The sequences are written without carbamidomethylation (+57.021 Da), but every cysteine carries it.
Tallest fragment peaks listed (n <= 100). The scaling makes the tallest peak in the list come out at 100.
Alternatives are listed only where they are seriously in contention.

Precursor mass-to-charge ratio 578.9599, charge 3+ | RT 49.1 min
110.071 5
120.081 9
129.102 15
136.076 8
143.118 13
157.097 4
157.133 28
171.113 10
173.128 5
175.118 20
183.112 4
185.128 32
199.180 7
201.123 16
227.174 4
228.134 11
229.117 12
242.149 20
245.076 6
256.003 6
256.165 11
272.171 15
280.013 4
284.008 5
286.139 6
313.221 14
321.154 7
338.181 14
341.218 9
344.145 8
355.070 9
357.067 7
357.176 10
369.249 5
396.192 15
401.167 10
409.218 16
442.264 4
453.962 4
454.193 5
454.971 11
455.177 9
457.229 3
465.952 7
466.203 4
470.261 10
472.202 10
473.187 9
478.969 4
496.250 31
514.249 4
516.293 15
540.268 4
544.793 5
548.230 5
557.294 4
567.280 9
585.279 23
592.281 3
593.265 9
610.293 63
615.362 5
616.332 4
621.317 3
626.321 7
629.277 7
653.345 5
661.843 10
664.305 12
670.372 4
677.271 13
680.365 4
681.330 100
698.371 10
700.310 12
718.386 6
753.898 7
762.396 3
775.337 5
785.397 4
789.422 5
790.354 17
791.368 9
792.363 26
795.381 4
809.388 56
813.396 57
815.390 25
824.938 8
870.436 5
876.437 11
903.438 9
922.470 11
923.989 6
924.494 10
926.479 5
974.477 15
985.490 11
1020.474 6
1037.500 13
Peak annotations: 175.118 y1 +R, 338.181 y2 +Y, 409.218 y3 +A, 496.250 y4 +S, 610.293 y5 +N, 681.330 y6 +A, 809.388 y7 +Q, 922.470 y8 +I, 1037.500 y9 +D, 185.128 b2 +IA, 242.149 b3 +G, 341.218 b4 +V, 470.261 b5 +E, 698.371 b7 +DI, 813.396 b8 +D, 926.479 b9 +I, 321.154 y2-NH3, 592.281 y5-H2O, 593.265 y5-NH3, 664.305 y6-NH3, 792.363 y7-NH3, 396.192 y7-H2O(2+), 1020.474 y9-NH3, 567.280 b6-H2O, 680.365 b7-H2O, 795.381 b8-H2O, 157.133 a2, 313.221 a4, 442.264 a5, 670.372 a7, 785.397 a8, 129.102 internal-GV-CO, 157.097 internal-GV, 201.123 internal-VE-CO, 228.134 internal-AGV, 229.117 internal-VE, 245.076 internal-ED, 286.139 internal-GVE, 344.145 internal-VED, 357.176 internal-DIQ, 401.167 internal-GVED, 457.229 internal-VEDI, 473.187 internal-EDID, 136.076 imm(Y)
Best candidate: IAGVEDIDIQANSAYR (0.99)
Modified residues: none; Calculated monoisotopic mass: 1733.8584 Da; Precursor mass error: -0.3 ppm; Matched intensity: 62%; Bond coverage: 13 of 15; Protein: E3 ubiquitin-protein ligase MGRN1 (MGRN1, O60291); Location: 9-24; Neutral mass: 1733.858 Da

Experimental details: The sample comes from Homo sapiens. Peptides were generated by digestion with trypsin. Frag. method: HCD.